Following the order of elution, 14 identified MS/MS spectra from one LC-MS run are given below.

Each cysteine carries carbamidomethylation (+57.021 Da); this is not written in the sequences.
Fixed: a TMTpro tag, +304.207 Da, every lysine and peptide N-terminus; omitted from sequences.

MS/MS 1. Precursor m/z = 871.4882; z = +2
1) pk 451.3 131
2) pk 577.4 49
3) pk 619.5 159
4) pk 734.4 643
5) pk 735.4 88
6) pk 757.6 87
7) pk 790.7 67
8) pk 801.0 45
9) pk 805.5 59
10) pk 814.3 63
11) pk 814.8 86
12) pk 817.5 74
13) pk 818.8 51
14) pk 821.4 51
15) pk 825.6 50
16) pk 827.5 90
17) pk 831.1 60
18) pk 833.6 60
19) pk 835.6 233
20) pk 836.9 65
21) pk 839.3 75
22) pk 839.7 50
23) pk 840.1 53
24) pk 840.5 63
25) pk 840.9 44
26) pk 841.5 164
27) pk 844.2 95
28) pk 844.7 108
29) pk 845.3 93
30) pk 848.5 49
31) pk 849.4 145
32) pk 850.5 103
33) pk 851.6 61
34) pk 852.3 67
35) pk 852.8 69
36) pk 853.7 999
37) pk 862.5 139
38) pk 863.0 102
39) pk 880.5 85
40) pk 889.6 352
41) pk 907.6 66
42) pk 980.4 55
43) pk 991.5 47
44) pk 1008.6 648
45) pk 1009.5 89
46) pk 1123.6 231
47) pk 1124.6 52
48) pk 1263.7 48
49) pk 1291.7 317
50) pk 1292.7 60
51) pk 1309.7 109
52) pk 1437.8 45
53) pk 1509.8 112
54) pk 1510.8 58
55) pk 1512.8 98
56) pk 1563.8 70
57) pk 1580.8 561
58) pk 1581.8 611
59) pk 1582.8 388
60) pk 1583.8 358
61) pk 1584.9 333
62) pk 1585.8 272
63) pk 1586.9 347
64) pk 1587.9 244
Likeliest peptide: GTRPYEPGEK
Match probability: 0.90
Identified fragments: 451.3 is y1 | 734.4 is y4 | 1123.6 is y7 | 619.5 is b3 | 1008.6 is b6 | 1291.7 is b9 | 991.5 is b6-NH3 | 1263.7 is a9 | 735.4 is y4 13C | 1124.6 is y7 13C | 1292.7 is b9 13C

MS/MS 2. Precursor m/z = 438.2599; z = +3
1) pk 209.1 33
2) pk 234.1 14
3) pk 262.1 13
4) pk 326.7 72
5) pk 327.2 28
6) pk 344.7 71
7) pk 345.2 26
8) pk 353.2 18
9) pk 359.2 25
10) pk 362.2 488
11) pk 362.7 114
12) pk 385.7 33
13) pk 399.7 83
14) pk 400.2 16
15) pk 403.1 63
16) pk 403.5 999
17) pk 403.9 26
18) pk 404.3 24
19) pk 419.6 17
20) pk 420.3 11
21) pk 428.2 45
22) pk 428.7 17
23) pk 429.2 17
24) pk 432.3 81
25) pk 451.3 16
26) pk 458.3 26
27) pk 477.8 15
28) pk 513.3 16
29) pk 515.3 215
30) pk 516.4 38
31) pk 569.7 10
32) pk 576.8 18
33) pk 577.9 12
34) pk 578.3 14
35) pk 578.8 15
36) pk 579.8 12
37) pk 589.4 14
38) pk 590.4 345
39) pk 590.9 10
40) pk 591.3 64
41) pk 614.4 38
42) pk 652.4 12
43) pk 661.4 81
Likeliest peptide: VADAHGVALR
Match probability: 0.99
Identified fragments: 359.2 is y3 | 458.3 is y4 | 515.3 is y5 | 326.7 is y6 2+ | 362.2 is y7 2+ | 404.3 is b1 | 590.4 is b3 | 661.4 is b4 | 399.7 is b5 2+ | 428.2 is b6 2+ | 432.3 is prec-H2O 3+ | 516.4 is y5 13C

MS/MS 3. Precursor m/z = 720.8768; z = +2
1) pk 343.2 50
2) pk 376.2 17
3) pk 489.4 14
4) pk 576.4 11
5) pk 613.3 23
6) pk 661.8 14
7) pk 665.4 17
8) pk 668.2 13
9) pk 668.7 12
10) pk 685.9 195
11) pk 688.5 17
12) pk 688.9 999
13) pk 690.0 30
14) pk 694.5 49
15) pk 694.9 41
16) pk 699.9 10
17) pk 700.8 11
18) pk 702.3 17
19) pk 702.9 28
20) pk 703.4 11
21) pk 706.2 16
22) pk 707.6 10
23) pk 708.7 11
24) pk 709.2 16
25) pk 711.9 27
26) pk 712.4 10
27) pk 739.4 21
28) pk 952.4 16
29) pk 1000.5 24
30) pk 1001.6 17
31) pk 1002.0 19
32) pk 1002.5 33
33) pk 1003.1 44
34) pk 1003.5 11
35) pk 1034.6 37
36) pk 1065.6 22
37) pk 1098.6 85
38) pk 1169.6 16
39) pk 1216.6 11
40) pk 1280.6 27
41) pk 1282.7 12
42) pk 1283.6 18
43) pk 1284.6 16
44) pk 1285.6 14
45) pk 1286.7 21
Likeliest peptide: ALSYPM[Oxidation]DAPR
Match probability: 0.90
Identified fragments: 343.2 is y3 | 1065.6 is y9 | 739.4 is b4 | 1098.6 is b7 | 1169.6 is b8 | 711.9 is prec-H2O 2+

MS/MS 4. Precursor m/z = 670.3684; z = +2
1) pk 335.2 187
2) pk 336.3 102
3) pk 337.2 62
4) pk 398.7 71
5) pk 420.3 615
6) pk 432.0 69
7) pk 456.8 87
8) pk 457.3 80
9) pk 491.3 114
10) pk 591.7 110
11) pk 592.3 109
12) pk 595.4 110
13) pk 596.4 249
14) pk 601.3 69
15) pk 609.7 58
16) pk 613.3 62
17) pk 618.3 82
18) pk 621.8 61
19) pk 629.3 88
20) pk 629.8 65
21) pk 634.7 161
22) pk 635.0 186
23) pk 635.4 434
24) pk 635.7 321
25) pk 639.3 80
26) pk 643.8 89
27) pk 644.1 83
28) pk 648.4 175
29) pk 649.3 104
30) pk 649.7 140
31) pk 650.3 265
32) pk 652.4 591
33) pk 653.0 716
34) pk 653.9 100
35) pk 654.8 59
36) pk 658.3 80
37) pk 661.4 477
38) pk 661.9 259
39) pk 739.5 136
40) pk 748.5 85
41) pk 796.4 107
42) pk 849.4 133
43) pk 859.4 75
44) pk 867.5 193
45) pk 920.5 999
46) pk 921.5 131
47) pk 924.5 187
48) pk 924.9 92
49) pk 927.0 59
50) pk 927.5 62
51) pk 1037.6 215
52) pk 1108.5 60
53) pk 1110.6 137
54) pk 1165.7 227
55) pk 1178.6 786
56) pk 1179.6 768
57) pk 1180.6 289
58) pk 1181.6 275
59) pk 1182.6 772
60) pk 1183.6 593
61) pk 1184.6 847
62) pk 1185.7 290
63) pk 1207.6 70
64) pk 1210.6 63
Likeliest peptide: DATFGAGLQR
Match probability: 0.99
Identified fragments: 601.3 is y6 | 748.5 is y7 | 920.5 is y9 | 420.3 is b1 | 491.3 is b2 | 592.3 is b3 | 739.5 is b4 | 796.4 is b5 | 867.5 is b6 | 924.5 is b7 | 1037.6 is b8 | 1165.7 is b9 | 849.4 is y8 or b6-H2O | 661.4 is prec-H2O 2+ | 921.5 is y9 13C

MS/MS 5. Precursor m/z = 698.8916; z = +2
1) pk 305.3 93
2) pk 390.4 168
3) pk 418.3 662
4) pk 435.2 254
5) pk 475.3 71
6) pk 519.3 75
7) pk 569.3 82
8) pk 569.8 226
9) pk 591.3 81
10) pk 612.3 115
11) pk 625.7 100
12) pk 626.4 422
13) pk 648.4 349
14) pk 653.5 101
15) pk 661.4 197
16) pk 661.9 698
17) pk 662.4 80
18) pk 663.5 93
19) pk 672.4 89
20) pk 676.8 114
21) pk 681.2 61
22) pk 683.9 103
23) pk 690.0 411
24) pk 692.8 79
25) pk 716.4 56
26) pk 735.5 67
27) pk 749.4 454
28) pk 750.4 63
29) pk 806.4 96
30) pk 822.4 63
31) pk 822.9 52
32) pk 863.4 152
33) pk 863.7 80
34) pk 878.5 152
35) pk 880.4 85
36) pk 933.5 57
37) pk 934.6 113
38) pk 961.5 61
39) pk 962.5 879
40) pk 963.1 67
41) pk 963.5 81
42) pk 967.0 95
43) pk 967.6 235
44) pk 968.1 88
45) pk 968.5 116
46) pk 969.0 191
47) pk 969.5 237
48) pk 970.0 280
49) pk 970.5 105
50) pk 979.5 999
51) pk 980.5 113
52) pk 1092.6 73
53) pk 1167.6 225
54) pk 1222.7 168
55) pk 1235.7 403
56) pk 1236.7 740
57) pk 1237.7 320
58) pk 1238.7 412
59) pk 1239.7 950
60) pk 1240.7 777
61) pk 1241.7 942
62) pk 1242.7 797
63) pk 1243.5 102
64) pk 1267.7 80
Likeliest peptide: ITESAGVPYR
Match probability: 0.99
Identified fragments: 435.2 is y3 | 591.3 is y5 | 749.4 is y7 | 878.5 is y8 | 979.5 is y9 | 418.3 is b1 | 519.3 is b2 | 648.4 is b3 | 735.5 is b4 | 806.4 is b5 | 863.4 is b6 | 962.5 is b7 | 1222.7 is b9 | 961.5 is y9-H2O | 390.4 is a1 | 934.6 is a7 | 690.0 is prec-H2O 2+ | 750.4 is y7 13C | 980.5 is y9 13C

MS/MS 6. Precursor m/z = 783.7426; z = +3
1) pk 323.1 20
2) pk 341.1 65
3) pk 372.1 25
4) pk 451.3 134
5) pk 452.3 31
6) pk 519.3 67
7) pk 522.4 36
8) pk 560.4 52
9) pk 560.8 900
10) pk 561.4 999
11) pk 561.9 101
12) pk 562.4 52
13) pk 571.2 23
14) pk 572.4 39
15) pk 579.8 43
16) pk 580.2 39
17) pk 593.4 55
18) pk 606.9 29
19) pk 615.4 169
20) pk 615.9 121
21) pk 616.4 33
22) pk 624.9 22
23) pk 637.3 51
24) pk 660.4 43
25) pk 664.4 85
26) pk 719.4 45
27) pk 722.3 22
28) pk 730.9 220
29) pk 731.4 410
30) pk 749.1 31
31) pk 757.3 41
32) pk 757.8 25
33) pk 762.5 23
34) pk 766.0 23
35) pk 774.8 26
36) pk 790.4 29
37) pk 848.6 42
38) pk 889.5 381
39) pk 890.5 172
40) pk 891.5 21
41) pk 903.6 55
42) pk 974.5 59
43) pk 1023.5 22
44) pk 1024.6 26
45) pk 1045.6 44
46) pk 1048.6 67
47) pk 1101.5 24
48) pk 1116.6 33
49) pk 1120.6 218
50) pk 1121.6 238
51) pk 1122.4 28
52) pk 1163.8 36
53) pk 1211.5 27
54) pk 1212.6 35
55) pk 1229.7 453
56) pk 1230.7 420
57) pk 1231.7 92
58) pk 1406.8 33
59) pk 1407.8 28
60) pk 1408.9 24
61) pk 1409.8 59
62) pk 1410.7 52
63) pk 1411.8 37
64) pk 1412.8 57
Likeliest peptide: QNLTQPDGAPPECWK
Match probability: 0.99
Identified fragments: 451.3 is y1 | 637.3 is y2 | 1023.5 is y5 | 1120.6 is y6 | 560.8 is y6 2+ | 624.9 is y8 2+ | 730.9 is y10 2+ | 660.4 is b3 | 889.5 is b5 | 1101.5 is b7 | 579.8 is b8 2+ | 1229.7 is b9 | 615.4 is b9 2+ | 519.3 is a2 | 452.3 is y1 13C | 890.5 is b5 13C | 1230.7 is b9 13C

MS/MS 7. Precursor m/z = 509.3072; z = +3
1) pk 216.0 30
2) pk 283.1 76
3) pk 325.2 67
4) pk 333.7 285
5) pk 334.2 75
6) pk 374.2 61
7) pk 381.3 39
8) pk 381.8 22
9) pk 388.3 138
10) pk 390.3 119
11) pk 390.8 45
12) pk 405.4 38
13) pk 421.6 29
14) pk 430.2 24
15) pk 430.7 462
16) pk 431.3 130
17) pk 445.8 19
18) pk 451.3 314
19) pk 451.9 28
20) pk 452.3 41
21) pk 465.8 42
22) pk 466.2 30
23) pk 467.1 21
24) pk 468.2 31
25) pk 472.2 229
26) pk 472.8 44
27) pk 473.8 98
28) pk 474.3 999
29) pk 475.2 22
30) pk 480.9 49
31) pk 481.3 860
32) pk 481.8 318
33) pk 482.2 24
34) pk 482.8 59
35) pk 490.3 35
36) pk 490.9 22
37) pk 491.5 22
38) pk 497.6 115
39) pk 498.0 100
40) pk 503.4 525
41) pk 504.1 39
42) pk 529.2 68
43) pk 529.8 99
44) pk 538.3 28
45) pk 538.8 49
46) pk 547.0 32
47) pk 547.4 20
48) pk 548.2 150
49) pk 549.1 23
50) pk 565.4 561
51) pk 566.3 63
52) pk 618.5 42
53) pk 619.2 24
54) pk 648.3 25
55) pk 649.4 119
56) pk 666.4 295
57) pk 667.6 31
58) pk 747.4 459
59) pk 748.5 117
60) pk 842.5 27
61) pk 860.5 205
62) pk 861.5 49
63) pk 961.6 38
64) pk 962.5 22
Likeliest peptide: ELAEITNK
Match probability: 0.99
Identified fragments: 451.3 is y1 | 565.4 is y2 | 666.4 is y3 | 333.7 is y3 2+ | 390.3 is y4 2+ | 490.3 is y6 2+ | 547.0 is y7 2+ | 618.5 is b3 | 747.4 is b4 | 374.2 is b4 2+ | 860.5 is b5 | 430.7 is b5 2+ | 961.6 is b6 | 481.3 is b6 2+ | 548.2 is y2-NH3 | 649.4 is y3-NH3 | 842.5 is b5-H2O | 472.2 is b6-H2O 2+ | 529.8 is b7-H2O 2+ or b7-NH3 2+ | 503.4 is prec-H2O 3+ | 549.1 is y2-NH3 13C | 566.3 is y2 13C | 667.6 is y3 13C | 748.5 is b4 13C | 861.5 is b5 13C

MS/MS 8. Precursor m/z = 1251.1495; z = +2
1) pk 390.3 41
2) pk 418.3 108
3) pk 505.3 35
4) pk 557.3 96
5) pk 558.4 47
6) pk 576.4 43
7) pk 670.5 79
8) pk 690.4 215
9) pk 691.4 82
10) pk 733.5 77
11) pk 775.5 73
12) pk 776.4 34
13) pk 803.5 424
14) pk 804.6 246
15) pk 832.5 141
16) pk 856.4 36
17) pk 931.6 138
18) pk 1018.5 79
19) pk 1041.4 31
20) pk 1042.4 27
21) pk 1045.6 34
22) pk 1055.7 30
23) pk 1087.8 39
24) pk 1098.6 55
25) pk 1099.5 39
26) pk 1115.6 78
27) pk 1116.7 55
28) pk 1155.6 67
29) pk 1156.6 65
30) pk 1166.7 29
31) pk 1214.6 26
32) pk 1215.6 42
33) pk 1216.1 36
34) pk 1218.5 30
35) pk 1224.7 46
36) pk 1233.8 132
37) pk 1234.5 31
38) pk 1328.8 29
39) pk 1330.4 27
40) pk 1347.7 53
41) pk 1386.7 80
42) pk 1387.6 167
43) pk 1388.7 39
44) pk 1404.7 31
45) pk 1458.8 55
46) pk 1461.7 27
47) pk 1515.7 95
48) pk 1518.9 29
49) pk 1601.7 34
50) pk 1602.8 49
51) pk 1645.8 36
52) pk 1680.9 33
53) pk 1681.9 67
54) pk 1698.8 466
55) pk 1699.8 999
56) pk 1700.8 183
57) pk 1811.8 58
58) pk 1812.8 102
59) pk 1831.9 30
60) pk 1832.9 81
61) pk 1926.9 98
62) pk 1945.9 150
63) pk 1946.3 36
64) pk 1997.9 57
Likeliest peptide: ISANLPSGAGSSGGGGAGELPDAVR
Match probability: 0.99
Identified fragments: 557.3 is y5 | 670.5 is y6 | 856.4 is y8 | 1041.4 is y11 | 1386.7 is y16 | 1601.7 is y19 | 1698.8 is y20 | 1811.8 is y21 | 418.3 is b1 | 505.3 is b2 | 576.4 is b3 | 690.4 is b4 | 803.5 is b5 | 1115.6 is b9 | 1645.8 is b17 | 1831.9 is b19 | 1224.7 is y14-H2O | 1680.9 is y20-H2O | 1681.9 is y20-NH3 | 1328.8 is b12-H2O | 1926.9 is b20-H2O | 390.3 is a1 | 775.5 is a5 | 1087.8 is a9 | 691.4 is b4 13C | 804.6 is b5 13C | 1116.7 is b9 13C

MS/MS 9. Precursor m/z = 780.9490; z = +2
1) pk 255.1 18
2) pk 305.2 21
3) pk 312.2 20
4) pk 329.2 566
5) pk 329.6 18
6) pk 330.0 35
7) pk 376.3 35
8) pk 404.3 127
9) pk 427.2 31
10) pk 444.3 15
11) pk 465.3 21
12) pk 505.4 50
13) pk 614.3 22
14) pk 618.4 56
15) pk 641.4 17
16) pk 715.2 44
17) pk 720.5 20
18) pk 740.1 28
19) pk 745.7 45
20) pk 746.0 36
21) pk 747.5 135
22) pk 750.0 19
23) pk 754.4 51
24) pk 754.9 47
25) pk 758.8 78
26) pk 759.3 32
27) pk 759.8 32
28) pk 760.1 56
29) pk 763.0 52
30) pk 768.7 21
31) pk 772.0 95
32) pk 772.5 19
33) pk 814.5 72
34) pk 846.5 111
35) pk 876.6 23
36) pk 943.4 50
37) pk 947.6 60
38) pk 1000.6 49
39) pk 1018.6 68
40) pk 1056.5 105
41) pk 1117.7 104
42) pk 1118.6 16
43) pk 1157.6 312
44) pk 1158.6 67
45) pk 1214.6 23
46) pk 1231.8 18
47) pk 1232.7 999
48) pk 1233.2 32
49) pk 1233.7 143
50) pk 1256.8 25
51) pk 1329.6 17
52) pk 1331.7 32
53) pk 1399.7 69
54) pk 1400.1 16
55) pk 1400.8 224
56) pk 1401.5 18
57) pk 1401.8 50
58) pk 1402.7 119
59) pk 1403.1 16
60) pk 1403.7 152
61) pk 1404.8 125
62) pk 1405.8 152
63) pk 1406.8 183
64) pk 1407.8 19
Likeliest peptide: VTLEVTAVDGPR
Match probability: 0.99
Identified fragments: 329.2 is y3 | 444.3 is y4 | 614.3 is y6 | 715.2 is y7 | 814.5 is y8 | 943.4 is y9 | 1056.5 is y10 | 1157.6 is y11 | 404.3 is b1 | 505.4 is b2 | 618.4 is b3 | 747.5 is b4 | 846.5 is b5 | 947.6 is b6 | 1018.6 is b7 | 1117.7 is b8 | 1232.7 is b9 | 427.2 is y4-NH3 | 1000.6 is b7-H2O | 376.3 is a1 | 772.0 is prec-H2O 2+ | 1118.6 is b8 13C | 1158.6 is y11 13C

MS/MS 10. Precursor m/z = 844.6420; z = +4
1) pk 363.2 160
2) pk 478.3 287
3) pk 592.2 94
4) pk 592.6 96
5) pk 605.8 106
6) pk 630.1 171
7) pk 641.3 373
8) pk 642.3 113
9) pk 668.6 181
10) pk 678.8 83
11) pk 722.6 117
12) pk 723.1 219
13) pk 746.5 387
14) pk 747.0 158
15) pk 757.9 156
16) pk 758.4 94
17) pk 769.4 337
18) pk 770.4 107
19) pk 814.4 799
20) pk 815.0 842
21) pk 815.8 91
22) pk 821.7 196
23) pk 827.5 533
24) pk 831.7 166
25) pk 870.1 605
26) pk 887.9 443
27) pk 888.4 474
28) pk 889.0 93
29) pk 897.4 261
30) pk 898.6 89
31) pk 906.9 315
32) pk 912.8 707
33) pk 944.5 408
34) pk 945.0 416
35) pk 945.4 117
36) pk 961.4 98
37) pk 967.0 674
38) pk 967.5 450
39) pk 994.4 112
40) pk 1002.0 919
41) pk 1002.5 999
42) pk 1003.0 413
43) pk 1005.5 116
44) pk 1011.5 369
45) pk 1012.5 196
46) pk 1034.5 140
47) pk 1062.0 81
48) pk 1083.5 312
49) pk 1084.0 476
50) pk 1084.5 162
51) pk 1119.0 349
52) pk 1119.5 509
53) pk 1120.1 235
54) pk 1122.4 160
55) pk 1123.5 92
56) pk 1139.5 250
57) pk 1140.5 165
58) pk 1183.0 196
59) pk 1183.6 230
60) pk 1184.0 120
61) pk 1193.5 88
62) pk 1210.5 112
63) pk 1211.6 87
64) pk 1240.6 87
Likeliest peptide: GSYASTDGHGGGYIFLDYAQNQQYDSTR
Match probability: 0.99
Identified fragments: 363.2 is y3 | 478.3 is y4 | 641.3 is y5 | 769.4 is y6 | 897.4 is y7 | 1011.5 is y8 | 1139.5 is y9 | 1210.5 is y10 | 605.8 is y10 2+ | 757.9 is b13 2+ | 814.4 is b14 2+ | 887.9 is b15 2+ | 944.5 is b16 2+ | 1002.5 is b17 2+ | 1084.0 is b18 2+ | 1119.5 is b19 2+ | 1183.6 is b20 2+ | 1240.6 is b21 2+ | 994.4 is y8-NH3 | 1193.5 is y10-NH3 | 642.3 is y5 13C | 898.6 is y7 13C | 1012.5 is y8 13C | 1140.5 is y9 13C | 1211.6 is y10 13C

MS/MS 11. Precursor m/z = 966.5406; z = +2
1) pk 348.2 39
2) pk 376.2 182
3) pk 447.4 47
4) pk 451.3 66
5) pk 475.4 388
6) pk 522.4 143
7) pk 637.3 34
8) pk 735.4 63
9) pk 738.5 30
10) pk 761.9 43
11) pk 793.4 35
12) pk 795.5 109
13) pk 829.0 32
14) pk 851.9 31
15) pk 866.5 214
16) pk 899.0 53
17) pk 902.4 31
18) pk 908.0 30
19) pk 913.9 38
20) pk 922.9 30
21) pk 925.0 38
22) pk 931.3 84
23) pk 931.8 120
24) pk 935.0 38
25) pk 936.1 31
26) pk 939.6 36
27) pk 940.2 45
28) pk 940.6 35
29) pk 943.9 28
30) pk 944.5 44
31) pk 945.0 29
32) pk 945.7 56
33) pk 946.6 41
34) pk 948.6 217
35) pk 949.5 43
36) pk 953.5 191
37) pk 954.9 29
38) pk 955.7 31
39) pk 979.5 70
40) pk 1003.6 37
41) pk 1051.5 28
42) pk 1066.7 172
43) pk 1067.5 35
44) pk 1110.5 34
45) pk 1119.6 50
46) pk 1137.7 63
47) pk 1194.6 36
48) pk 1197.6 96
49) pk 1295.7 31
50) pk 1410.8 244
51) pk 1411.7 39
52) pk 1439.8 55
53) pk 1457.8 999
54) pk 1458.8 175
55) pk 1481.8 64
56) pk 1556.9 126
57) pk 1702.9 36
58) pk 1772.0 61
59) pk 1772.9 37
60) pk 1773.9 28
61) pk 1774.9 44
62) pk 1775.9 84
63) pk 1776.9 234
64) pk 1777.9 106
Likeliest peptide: AVPYMLSAGTDAK
Match probability: 0.99
Identified fragments: 451.3 is y1 | 522.4 is y2 | 637.3 is y3 | 738.5 is y4 | 795.5 is y5 | 953.5 is y7 | 1197.6 is y9 | 1457.8 is y11 | 1556.9 is y12 | 376.2 is b1 | 475.4 is b2 | 735.4 is b4 | 979.5 is b6 | 1137.7 is b8 | 1194.6 is b9 | 1295.7 is b10 | 1410.8 is b11 | 1481.8 is b12 | 1439.8 is y11-H2O | 1119.6 is b8-H2O | 348.2 is a1 | 447.4 is a2 | 866.5 is b5 or y6 | 1066.7 is y8 or b7 | 1411.7 is b11 13C | 1458.8 is y11 13C

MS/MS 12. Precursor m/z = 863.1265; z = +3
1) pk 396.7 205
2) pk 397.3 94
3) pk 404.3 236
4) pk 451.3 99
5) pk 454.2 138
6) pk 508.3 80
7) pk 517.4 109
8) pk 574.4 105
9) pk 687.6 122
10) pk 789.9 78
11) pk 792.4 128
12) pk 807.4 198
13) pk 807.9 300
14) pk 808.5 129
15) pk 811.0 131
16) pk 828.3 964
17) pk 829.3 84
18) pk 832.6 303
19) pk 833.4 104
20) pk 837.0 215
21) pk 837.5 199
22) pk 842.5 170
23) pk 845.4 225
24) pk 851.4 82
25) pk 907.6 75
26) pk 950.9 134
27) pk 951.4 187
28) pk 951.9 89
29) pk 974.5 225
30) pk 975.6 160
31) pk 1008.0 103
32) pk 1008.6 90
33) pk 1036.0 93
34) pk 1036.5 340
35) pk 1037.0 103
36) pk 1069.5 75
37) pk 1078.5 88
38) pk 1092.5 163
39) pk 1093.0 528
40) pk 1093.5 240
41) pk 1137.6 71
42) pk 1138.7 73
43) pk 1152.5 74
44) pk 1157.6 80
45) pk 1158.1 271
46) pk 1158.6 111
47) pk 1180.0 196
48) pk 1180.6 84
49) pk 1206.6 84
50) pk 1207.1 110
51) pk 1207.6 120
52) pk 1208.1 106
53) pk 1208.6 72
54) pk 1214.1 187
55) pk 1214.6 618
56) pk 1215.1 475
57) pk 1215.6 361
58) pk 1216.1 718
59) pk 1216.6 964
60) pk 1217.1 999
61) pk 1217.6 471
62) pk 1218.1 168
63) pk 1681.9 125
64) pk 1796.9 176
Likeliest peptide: VLGIGDDYWIEDDQGRK
Match probability: 0.90
Identified fragments: 451.3 is y1 | 792.4 is y4 | 396.7 is y4 2+ | 907.6 is y5 | 454.2 is y5 2+ | 807.9 is y10 2+ | 951.4 is y13 2+ | 1036.5 is y15 2+ | 1093.0 is y16 2+ | 404.3 is b1 | 517.4 is b2 | 574.4 is b3 | 687.6 is b4 | 974.5 is b7 | 1137.6 is b8 | 1069.5 is b16 2+ | 975.6 is b7 13C

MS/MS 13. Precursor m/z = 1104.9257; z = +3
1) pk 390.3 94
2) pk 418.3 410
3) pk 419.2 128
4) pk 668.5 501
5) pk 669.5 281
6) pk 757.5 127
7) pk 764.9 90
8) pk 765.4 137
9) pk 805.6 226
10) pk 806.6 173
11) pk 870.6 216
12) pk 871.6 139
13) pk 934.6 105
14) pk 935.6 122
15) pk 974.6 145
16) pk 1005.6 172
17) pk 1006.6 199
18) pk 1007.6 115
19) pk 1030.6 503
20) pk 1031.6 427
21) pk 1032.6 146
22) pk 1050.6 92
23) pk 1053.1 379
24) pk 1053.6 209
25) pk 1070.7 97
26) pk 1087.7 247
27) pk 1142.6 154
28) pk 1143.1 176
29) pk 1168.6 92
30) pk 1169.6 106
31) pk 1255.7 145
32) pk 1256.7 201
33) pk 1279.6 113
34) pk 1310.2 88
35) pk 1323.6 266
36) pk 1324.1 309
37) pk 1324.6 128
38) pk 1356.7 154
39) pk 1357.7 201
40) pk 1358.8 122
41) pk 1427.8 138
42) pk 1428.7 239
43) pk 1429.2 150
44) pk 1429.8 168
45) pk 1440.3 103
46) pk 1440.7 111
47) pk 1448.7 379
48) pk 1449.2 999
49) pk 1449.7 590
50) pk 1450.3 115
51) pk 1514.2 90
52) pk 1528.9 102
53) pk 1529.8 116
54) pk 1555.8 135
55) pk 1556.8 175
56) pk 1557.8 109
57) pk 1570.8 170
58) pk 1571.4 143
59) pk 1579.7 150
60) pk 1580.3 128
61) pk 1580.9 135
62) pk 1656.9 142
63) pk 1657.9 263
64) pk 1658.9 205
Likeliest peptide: IPLELCPSSNLQTGAATSYAEHPIGLLR
Match probability: 0.99
Identified fragments: 668.5 is y6 | 805.6 is y7 | 934.6 is y8 | 1005.6 is y9 | 1168.6 is y10 | 1255.7 is y11 | 1356.7 is y12 | 1427.8 is y13 | 1555.8 is y15 | 1006.6 is y19 2+ | 1142.6 is y22 2+ | 1448.7 is y27 2+ | 418.3 is b1 | 757.5 is b4 | 870.6 is b5 | 1030.6 is b6 | 1528.9 is b11 | 1428.7 is b24 2+ | 390.3 is a1 | 1656.9 is y16 or b12 | 419.2 is b1 13C | 669.5 is y6 13C | 871.6 is b5 13C | 1529.8 is b11 13C

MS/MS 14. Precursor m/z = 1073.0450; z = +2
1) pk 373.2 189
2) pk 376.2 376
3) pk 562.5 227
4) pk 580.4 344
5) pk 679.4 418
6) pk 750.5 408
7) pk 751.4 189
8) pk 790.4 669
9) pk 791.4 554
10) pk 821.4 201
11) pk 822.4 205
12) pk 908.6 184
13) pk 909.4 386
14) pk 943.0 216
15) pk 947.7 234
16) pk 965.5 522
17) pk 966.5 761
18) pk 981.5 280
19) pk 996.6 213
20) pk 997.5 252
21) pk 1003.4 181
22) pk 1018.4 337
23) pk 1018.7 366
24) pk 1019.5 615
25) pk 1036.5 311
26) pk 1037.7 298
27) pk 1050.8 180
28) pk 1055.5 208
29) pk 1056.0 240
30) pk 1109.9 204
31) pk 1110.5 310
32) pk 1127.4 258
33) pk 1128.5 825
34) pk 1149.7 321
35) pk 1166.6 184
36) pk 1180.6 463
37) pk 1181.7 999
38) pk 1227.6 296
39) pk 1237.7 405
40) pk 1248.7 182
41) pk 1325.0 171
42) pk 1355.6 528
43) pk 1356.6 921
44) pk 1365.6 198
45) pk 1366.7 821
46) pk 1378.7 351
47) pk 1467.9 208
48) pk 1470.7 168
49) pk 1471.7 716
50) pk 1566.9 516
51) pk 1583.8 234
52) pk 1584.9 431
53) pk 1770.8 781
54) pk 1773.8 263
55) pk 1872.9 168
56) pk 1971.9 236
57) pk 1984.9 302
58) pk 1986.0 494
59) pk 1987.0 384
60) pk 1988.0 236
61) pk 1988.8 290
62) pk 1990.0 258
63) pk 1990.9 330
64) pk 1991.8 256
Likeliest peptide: AWLDEVFAEYEDVVR
Match probability: 0.90
Identified fragments: 373.2 is y3 | 909.4 is y7 | 1127.4 is y9 | 1355.6 is y11 | 1470.7 is y12 | 1583.8 is y13 | 376.2 is b1 | 562.5 is b2 | 790.4 is b4 | 1018.4 is b6 | 1365.6 is b9

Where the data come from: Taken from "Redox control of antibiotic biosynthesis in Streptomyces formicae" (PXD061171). Organism(s): Streptomyces formicae. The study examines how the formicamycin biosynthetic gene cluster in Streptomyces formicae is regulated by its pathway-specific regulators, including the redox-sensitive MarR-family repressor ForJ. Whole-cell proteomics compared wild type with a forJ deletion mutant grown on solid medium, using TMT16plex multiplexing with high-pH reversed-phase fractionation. Experimental condition: material: whole-cell biomass; medium: SFM agar; time: 5 days growth. The digesting enzyme was trypsin. The instrument in this experiment was Orbitrap Eclipse; ions were fragmented by CID. Low-resolution MS/MS; allow 0.5 m/z on fragment masses.